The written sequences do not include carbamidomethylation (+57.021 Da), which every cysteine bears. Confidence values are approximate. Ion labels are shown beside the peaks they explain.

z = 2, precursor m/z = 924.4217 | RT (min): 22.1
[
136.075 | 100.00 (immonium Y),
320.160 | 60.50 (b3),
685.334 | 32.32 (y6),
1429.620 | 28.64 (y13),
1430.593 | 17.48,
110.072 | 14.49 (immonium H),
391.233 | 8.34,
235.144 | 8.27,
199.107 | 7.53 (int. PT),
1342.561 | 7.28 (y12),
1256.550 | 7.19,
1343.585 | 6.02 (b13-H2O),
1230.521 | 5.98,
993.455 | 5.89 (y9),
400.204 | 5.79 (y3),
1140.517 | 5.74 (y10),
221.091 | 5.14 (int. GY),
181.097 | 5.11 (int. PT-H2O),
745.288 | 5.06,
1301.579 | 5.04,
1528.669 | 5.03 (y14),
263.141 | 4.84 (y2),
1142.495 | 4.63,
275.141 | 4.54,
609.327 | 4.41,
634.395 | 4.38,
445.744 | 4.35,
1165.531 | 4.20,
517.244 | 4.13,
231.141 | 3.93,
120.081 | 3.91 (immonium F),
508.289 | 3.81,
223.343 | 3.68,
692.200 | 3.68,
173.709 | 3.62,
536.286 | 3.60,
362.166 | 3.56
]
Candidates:
  VGYVSSDFGNHPTSHLM [99%]
Modified residues: none; Formula: C81H118N22O26S; Calculated mass: 1846.8308 Da; Mass error: -1.1 ppm; Explained intensity: 72%; Termini: one end was not made by the enzyme

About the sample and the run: The sample was digested using trypsin. The peptides were measured on Q Exactive.